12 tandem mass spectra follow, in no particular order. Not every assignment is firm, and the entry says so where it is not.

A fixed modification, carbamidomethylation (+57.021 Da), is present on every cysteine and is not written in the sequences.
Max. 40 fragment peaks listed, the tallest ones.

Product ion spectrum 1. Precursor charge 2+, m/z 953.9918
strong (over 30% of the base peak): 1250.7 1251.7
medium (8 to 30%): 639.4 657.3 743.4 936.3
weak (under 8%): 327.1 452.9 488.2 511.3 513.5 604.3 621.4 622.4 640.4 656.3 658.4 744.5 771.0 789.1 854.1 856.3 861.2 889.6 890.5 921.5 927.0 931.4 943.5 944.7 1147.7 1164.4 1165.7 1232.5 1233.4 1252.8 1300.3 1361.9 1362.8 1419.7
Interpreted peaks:
m/z 1250.7: y12
m/z 1251.7: y12 iso1
m/z 639.4: y6-NH3 or b7-H2O
m/z 657.3: b7
m/z 743.4: y7
m/z 656.3: y6
m/z 789.1: y15 2+
m/z 1419.7: b15
m/z 488.2: y4
m/z 943.5: y9
m/z 658.4: b7 iso1
m/z 744.5: y7 iso1
m/z 511.3: b6-H2O
Candidate: ADSGPTQPPLSLSPAPE[Methyl]TK 40% or something unlisted 60%

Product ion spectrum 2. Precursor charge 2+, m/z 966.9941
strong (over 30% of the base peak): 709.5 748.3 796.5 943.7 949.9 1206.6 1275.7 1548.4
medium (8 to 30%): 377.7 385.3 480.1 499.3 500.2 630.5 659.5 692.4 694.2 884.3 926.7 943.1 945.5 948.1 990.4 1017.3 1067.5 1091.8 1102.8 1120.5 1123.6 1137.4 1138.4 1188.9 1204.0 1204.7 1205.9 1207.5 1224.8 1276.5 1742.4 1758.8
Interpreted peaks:
m/z 796.5: y7
m/z 943.7: y8
m/z 709.5: y6
m/z 1275.7: y11
m/z 1206.6: b11-H2O
m/z 499.3: y4
m/z 385.3: y3
m/z 1204.7: y10
m/z 1276.5: y11 iso1
m/z 990.4: b9
m/z 1120.5: b10-NH3
m/z 1207.5: b11-H2O iso1
m/z 1205.9: y10 iso1
m/z 692.4: y6-NH3
m/z 1758.8: b16
Candidate: ATE[Methyl]NDIANFFSPLNPIR 65% or ATEND[Methyl]IANFFSPLNPIR 20% or something unlisted 15%

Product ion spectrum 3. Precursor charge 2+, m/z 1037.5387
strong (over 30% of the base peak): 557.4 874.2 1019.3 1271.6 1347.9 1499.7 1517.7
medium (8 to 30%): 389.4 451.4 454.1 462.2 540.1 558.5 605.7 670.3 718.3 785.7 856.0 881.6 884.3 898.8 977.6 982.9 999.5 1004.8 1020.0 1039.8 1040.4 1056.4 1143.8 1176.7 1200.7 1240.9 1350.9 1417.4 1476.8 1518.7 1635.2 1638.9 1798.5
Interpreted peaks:
m/z 1517.7: b14
m/z 557.4: y5
m/z 1499.7: b14-H2O
m/z 1271.6: b12-H2O
m/z 1347.9: y13
m/z 874.2: b7
m/z 1518.7: b14 iso1
m/z 1143.8: y11
m/z 785.7: y7
m/z 1200.7: y12
m/z 881.6: y8-NH3
m/z 999.5: y9
m/z 1476.8: y14
m/z 898.8: y8
m/z 1056.4: y10
m/z 558.5: y5 iso1
m/z 670.3: y6
m/z 389.4: y3
m/z 1176.7: b11
Candidate: [Acetyl]-EELLAEFGSGTLDLPALTR 75% or something unlisted 25%

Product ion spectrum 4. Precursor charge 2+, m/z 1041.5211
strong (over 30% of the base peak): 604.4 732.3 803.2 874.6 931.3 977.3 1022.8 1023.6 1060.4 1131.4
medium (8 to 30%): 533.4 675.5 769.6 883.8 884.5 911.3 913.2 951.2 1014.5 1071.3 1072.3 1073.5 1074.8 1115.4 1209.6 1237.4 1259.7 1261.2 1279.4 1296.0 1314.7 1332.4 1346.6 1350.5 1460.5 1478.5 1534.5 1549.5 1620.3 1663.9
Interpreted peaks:
m/z 732.3: y8
m/z 604.4: y6
m/z 803.2: y9
m/z 931.3: y11
m/z 1131.4: y13
m/z 1060.4: y12
m/z 874.6: y10
m/z 1549.5: b17
m/z 1534.5: y17
m/z 1350.5: b14
m/z 1259.7: y14
m/z 533.4: y5
m/z 675.5: y7
m/z 1279.4: b13
m/z 1346.6: y15
m/z 1478.5: b16
m/z 1460.5: b16-H2O
m/z 951.2: b9
Candidate: SSLIFSTSQAEGAAGAAAATE[Methyl]K 85% or something unlisted 15%

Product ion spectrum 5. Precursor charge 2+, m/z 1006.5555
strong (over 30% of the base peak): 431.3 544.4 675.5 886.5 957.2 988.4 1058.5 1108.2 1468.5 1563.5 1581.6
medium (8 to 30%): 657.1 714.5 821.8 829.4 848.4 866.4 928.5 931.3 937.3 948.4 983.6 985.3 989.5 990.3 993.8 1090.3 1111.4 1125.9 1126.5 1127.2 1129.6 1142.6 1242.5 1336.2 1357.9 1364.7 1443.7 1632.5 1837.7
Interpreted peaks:
m/z 1581.6: b17
m/z 886.5: y8
m/z 431.3: y3
m/z 1468.5: b16
m/z 1058.5: y10
m/z 957.2: y9
m/z 544.4: y4
m/z 1129.6: y11
m/z 1837.7: b19
m/z 1126.5: b12
m/z 1443.7: y14
m/z 829.4: y7
m/z 866.4: b9-NH3
m/z 714.5: y6
m/z 1242.5: y12
m/z 1111.4: y11-H2O
m/z 937.3: b10-NH3
m/z 657.1: y5
Candidate: AAELIANSLATAGDGLIE[Methyl]LR 85% or something unlisted 15%

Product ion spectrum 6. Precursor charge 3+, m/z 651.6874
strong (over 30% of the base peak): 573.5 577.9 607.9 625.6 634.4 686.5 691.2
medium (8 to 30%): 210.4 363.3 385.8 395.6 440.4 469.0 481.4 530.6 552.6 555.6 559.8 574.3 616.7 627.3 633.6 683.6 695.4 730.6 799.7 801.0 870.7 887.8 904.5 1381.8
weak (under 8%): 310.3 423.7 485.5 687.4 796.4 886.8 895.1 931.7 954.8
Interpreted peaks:
m/z 691.2: b12 2+
m/z 625.6: b11-H2O 2+
m/z 573.5: y5
m/z 686.5: y6
m/z 634.4: b11 2+
m/z 577.9: b10 2+
m/z 469.0: b8-H2O 2+
m/z 574.3: y5 iso1
m/z 440.4: b3
m/z 799.7: y7
m/z 683.6: b5
m/z 730.6: b13-H2O 2+
m/z 363.3: y3
m/z 555.6: b4 or y5-H2O
m/z 627.3: y12-H2O 2+
m/z 895.1: b16-H2O 2+
m/z 687.4: y6 iso1
m/z 886.8: y8
m/z 954.8: b8
Candidate: [Delta:H(2)C(2)]-CRPDQLTGLSLLPLSEK 80% or something unlisted 20%

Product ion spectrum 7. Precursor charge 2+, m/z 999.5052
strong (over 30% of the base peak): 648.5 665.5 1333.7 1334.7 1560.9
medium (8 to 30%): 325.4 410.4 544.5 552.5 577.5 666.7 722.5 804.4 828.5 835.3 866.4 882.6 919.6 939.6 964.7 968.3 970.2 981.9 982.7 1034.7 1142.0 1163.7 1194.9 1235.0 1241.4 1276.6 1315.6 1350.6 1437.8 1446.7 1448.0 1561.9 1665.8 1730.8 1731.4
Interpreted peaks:
m/z 1333.7: y13
m/z 665.5: b6
m/z 1334.7: y13 iso1
m/z 1560.9: y15
m/z 648.5: y6
m/z 1034.7: y10
m/z 1163.7: y11
m/z 828.5: y16-H2O 2+
m/z 1446.7: y14
m/z 964.7: b9
m/z 804.4: y8
m/z 1561.9: y15 iso1
m/z 1350.6: b13
m/z 666.7: b6 iso1
m/z 919.6: y9
m/z 866.4: y17 2+
m/z 1665.8: b16
m/z 1276.6: y12
m/z 577.5: y5
m/z 722.5: b7
m/z 552.5: b5
m/z 1730.8: y17
m/z 1194.9: b11
m/z 410.4: a4
m/z 325.4: b3
Candidate: [Delta:H(2)C(2)]-LQGINLGLEDDGVADESVK 85% or something unlisted 15%

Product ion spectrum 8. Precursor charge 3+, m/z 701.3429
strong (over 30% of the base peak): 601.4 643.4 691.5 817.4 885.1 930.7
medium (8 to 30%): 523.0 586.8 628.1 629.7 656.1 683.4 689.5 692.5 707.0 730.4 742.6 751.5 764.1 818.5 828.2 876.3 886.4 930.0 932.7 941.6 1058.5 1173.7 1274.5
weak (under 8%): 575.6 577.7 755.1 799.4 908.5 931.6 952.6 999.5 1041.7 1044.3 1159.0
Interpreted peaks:
m/z 601.4: y5
m/z 817.4: y7
m/z 691.5: b6
m/z 885.1: y15 2+
m/z 930.7: y8
m/z 643.4: b11 2+
m/z 751.5: b13 2+
m/z 523.0: b9 2+
m/z 742.6: b13-H2O 2+
m/z 818.5: y7 iso1
m/z 656.1: y11 2+
m/z 828.2: y14 2+
m/z 692.5: b6 iso1
m/z 730.4: y6
m/z 586.8: b10 2+
m/z 628.1: y16 3+
m/z 764.1: y13 2+
m/z 932.7: y16-H2O 2+
m/z 941.6: y16 2+
m/z 1058.5: y9
m/z 1173.7: y10
m/z 755.1: y13-H2O 2+
m/z 799.4: y7-H2O
m/z 1044.3: b9
m/z 931.6: y8 iso1
Candidate: GYLNKDTHDQLSEPSE[Methyl]VR 80% or something unlisted 20%

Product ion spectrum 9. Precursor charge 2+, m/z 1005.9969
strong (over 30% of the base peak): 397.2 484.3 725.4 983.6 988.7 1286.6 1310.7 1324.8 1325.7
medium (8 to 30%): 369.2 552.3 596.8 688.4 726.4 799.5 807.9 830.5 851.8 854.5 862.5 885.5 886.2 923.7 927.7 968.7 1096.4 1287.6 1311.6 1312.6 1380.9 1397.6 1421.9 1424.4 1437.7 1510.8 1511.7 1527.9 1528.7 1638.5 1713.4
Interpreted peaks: none made
Candidate: unassigned

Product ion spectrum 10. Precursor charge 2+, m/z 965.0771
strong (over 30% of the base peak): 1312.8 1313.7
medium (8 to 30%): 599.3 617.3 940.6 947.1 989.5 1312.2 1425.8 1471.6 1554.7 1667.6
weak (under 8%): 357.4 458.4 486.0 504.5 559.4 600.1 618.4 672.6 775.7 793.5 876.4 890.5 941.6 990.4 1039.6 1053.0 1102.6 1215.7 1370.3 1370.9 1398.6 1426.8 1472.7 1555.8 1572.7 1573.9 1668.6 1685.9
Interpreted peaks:
m/z 1312.8: y11
m/z 1313.7: y11 iso1
m/z 617.3: b6
m/z 599.3: b6-H2O
m/z 940.6: b9
m/z 989.5: y8
m/z 1471.6: b13
m/z 1554.7: b14-H2O
m/z 1425.8: y12
m/z 1572.7: b14
m/z 1039.6: b10
m/z 458.4: y4
m/z 357.4: y3
m/z 1472.7: b13 iso1
m/z 941.6: b9 iso1
m/z 1102.6: y9
m/z 600.1: b6-H2O iso1
m/z 890.5: y7
m/z 618.4: b6 iso1
m/z 1555.8: b14-H2O iso1
m/z 1573.9: b14 iso1
m/z 1426.8: y12 iso1
m/z 559.4: y5
m/z 1215.7: y10
m/z 990.4: y8 iso1
m/z 1370.9: b12
Candidate: TAAFLIPLLVW[Dioxidation]ITTLPK 90%

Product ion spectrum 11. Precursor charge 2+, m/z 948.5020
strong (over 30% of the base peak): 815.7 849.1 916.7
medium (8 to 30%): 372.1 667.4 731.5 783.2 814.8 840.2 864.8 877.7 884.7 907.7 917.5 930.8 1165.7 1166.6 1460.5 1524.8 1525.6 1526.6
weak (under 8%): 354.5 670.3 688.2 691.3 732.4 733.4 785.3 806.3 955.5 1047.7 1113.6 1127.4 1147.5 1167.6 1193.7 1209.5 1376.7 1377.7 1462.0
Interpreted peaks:
m/z 731.5: y6
m/z 1524.8: b15
m/z 1525.6: b15 iso1
m/z 864.8: y16 2+
m/z 814.8: y15 2+
m/z 1165.7: b12
m/z 1166.6: b12 iso1
m/z 955.5: b10
m/z 785.3: b8
m/z 732.4: y6 iso1
m/z 1147.5: b12-H2O
Candidate: APVGPVTM[Dioxidation]GLPLPM[Oxidation]DPKK 35% or something unlisted 65%

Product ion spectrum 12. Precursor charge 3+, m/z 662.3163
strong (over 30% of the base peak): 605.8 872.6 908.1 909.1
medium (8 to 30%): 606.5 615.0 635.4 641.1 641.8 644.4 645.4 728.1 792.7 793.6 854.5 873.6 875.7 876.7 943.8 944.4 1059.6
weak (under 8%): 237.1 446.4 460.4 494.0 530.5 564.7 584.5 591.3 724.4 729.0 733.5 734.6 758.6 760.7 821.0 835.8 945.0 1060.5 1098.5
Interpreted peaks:
m/z 908.1: y15 2+
m/z 605.8: y15 3+ or y10-H2O 2+
m/z 872.6: y14 2+
m/z 606.5: b11 2+
m/z 943.8: y16 2+
m/z 792.7: y13 2+
m/z 615.0: y10 2+
m/z 728.1: y12 2+
m/z 644.4: b6
m/z 446.4: y4-H2O
Candidate: VAACELLHSMVM[Dioxidation]FM[Oxidation]LGK 45% or VAACELLHSM[Oxidation]VM[Dioxidation]FMLGK 30% or VAACELLHSM[Oxidation]VMFM[Dioxidation]LGK 15%

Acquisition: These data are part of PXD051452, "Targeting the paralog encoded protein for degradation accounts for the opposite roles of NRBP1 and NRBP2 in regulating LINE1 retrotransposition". The sample analysed here came from Homo sapiens. Digestion enzyme: trypsin. MS2 resolution: low (0.5 m/z tolerance).